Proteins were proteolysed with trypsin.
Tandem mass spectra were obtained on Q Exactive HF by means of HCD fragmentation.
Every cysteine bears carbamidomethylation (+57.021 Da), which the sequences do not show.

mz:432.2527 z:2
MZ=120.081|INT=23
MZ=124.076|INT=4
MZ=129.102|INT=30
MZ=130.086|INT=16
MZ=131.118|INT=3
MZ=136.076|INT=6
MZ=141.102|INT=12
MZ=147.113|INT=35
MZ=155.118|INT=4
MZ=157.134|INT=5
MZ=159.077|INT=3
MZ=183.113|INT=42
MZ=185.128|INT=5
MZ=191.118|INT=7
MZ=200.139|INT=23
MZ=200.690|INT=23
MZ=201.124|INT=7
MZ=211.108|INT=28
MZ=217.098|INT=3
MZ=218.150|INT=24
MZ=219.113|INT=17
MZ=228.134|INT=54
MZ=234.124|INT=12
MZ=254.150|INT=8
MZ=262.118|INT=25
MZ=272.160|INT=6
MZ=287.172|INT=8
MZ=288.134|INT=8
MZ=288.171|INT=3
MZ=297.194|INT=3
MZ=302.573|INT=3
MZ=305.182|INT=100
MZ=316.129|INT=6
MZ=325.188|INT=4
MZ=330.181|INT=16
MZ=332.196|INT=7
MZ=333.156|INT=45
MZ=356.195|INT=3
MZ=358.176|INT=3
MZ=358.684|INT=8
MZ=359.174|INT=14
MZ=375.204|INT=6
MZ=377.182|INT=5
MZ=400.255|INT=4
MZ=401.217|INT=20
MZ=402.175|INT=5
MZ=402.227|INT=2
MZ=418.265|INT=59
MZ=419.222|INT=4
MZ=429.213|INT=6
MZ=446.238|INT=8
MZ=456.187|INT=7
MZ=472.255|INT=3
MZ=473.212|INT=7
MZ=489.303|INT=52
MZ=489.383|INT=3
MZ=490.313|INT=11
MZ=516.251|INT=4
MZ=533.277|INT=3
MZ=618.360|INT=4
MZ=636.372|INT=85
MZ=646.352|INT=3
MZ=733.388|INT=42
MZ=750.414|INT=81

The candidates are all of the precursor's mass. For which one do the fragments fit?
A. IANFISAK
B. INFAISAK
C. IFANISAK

Answer: B
The b and y ions that match come to 8 for A, 11 for B and 8 for C.

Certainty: 99%
Peak labels:
y3: 305.18
y6: 636.37
y7: 750.41
y4: 418.27
b2: 228.13
y5: 489.30
internal-NFA: 333.16
y7-NH3: 733.39
y1: 147.11
y1-H2O: 129.10
b2-NH3: 211.11
internal-NF: 262.12
y2: 218.15
immonium F: 120.08
a2: 200.14
internal-FA: 219.11
y1-NH3: 130.09
internal-NF-CO: 234.12
b4: 446.24
internal-AIS-H2O: 254.15
y3-H2O: 287.17
internal-FAI: 332.20
internal-FA-CO: 191.12
y2-NH3: 201.12
internal-AIS: 272.16
b4-NH3: 429.21
b3: 375.20
internal-AI-CO: 157.13
internal-AI: 185.13
y4-H2O: 400.26
y6-H2O: 618.36
b3-NH3: 358.18
b6: 646.35
internal-SA: 159.08